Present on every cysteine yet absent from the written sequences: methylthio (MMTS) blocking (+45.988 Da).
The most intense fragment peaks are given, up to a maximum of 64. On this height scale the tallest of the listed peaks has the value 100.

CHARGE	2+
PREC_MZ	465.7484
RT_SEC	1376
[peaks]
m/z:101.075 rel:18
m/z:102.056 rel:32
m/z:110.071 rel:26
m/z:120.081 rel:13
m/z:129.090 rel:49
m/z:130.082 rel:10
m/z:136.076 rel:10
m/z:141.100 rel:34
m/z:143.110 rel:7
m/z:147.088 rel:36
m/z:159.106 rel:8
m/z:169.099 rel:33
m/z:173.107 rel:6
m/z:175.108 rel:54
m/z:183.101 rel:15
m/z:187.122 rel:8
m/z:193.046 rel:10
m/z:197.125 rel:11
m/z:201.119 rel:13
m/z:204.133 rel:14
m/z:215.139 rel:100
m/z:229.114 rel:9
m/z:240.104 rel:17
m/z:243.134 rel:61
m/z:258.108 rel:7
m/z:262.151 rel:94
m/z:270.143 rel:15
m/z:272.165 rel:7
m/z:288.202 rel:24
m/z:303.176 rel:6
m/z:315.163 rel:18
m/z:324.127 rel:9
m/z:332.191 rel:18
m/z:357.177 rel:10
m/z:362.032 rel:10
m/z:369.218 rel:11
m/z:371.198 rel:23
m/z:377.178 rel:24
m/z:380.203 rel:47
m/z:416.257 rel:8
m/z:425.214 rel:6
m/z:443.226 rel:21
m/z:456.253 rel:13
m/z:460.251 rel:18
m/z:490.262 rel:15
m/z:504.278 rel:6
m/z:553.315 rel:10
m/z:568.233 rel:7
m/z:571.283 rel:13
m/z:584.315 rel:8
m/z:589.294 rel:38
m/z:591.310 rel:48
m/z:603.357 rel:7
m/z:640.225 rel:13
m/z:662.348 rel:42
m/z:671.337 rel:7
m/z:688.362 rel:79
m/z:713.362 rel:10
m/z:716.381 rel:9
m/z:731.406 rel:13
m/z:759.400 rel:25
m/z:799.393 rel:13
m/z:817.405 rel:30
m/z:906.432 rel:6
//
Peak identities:
y(2): 204.133
y(3): 332.191
y(4): 460.251
y(5): 589.294
y(6): 688.362
y(7): 817.405
b(2): 243.134
y(3)-NH3: 315.163
y(4)-NH3: 443.226
y(5)-H2O: 571.283
y(6)-NH3: 671.337
y(7)-H2O: 799.393
a(2): 215.139
internal-VEQ: 357.177
immonium E: 102.056
Sequence: LEVEQQGK
Certainty: 99%
Explained intensity: 34%
Cleavages seen: 6 of 7
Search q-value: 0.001
Observed mass: 929.482 Da

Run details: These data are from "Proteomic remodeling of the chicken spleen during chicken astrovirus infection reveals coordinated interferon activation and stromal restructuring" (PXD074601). In terms of species, the sample is from Gallus gallus. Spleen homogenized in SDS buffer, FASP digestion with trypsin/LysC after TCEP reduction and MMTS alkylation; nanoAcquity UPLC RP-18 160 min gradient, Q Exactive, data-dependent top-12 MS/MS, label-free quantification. Recorded for this sample: strain: specific-pathogen-free White Leghorn; material: spleen; time: 4 days post-infection. Cleaved with trypsin. These spectra were measured on Q Exactive.